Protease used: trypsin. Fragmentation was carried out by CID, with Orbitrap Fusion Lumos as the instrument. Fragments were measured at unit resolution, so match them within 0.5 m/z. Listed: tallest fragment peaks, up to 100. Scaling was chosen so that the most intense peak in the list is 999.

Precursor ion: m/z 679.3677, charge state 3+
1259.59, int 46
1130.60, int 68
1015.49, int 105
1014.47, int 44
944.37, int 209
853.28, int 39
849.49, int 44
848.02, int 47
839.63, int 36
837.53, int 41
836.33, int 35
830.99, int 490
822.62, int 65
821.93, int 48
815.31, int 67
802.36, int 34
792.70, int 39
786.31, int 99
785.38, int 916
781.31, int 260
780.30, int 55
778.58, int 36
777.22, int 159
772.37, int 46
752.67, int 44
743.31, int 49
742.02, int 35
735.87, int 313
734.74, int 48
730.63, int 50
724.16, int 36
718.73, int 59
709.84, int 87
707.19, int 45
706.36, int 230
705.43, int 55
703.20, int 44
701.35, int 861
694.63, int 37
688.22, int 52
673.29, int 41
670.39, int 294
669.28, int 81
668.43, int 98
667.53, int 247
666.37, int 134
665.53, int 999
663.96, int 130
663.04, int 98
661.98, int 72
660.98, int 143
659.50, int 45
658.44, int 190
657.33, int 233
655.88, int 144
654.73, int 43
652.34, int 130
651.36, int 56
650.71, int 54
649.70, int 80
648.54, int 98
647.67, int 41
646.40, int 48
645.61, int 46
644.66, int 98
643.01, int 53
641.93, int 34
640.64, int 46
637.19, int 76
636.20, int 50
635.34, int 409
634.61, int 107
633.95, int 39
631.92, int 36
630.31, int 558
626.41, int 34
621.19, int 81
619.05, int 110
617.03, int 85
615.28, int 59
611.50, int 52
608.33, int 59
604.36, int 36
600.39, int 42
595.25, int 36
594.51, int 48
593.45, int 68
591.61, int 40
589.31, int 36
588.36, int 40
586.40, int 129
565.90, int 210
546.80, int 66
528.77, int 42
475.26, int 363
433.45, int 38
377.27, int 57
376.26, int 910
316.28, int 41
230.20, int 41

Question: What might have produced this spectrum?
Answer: {"(+229.16)-VLTNSAEWEAAC(+57.02)VK(+229.16)": "99%"}

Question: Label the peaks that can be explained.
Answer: y_1 376.26, y_1 13C 377.27, y_2 475.26, y_7++ 546.80, b_8++ 565.90, b_9-H2O++ 621.19, b_9++ 630.31, y_3 635.34, y_3 13C 636.20, b_4 657.33, b_10++ 665.53, b_11++ 701.35, y_4 706.36, y_4 13C 707.19, b_12++ 781.31, b_13++ 830.99, b_7 944.37, b_8 1130.60, b_9 1259.59